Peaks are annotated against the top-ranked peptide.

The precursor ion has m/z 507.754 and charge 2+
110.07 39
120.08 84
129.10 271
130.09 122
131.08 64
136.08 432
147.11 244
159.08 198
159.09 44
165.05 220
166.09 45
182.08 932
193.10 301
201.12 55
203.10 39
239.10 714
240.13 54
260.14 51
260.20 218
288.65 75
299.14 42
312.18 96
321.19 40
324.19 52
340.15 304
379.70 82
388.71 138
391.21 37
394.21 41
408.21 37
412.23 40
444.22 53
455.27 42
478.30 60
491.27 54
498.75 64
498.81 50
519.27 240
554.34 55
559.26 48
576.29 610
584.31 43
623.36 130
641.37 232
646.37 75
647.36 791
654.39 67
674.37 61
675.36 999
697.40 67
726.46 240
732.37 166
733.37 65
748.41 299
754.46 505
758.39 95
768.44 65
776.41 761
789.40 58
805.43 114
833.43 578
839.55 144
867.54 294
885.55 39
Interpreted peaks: y1 +Y = 182.08; y2 +G = 239.10; y3 +T = 340.15; b3 +RSF = 391.21; b4 +Q = 519.27; b4++ = 260.14; b5 +G = 576.29; b5++ = 288.65; b6 +V = 675.36; b7 +T = 776.41; b7++ = 388.71; b8 +G = 833.43; b5-NH3 = 559.26; b7-H2O = 758.39; b7-H2O++ = 379.70; b8-H2O++ = 408.21; a4 = 491.27; a6 = 647.36; a7 = 748.41; a8 = 805.43; p-H2O++ = 498.75; internal TG-CO = 131.08; internal TG = 159.08; internal VT = 201.12; imm(F) = 120.08; imm(Y) = 136.08
Peptide call: RSFQGVTGY, 99%
PTMs: none
Calculated mass: 1013.4930 Da
Share of listed intensity explained: 64%
Cleavages seen: 6 of 8
Protein match: Atrial natriuretic peptide receptor 1 (NPR1, P16066)
Protein positions: 387-395
Precursor neutral mass: 1013.493 Da
Order taken from the database: R1-F3

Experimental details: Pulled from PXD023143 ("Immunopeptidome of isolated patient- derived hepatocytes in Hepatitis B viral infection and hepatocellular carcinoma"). Derived from Homo sapiens. Recorded for this sample: extract: HLA-I bound peptides (immunoprecipitation). There was no protease digestion in this experiment. Peptides were fragmented with HCD and the spectra were recorded on Orbitrap Fusion Lumos.